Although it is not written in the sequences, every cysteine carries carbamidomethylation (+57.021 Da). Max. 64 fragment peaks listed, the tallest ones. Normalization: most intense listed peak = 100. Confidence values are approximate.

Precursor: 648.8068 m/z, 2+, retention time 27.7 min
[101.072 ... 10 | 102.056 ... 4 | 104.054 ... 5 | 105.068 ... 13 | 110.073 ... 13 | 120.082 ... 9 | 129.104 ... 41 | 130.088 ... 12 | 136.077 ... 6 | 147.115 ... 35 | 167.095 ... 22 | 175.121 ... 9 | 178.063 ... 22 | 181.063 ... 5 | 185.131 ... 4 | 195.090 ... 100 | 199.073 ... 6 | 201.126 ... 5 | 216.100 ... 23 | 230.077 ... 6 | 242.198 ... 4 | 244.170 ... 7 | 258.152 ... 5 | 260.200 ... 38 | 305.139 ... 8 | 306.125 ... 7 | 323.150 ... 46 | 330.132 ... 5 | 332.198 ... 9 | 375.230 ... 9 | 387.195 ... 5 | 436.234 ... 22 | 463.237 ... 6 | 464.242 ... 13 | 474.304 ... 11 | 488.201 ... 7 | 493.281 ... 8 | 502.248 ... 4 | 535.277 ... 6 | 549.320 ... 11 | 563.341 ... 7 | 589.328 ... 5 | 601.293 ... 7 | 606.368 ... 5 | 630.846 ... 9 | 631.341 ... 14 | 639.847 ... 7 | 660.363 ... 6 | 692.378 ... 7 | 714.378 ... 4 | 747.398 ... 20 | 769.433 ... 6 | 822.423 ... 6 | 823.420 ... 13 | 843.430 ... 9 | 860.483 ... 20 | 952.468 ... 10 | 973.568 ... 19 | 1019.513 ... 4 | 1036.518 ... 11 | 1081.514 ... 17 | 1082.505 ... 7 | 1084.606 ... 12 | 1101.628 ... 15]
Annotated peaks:
175.121 y1
563.341 y4
692.378 y5
823.420 y6
952.468 y7
1081.514 y8
216.100 b2
199.073 b2-17
101.072 imm. Q
102.056 imm. E
104.054 imm. M
120.082 imm. F
Candidates:
- SQEEMEFIQR - 0.90
Mods: none | Calculated mass: 1295.5816 Da | Explained intensity: 15% | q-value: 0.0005 | Protein: Alpha-ketoglutarate dehydrogenase component 4 (KGD4, P82909) | Taxon: Homo sapiens | Neutral mass: 1295.599 Da | Order taken from the database: S1-Q2, F7-Q9

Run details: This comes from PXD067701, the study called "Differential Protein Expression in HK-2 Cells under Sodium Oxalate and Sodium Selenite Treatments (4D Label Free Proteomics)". Sample species: Homo sapiens. Recorded for this sample: strain: HK-2; material: cells. Proteins were proteolysed with trypsin. Tandem mass spectra were obtained on Q Exactive by means of HCD fragmentation.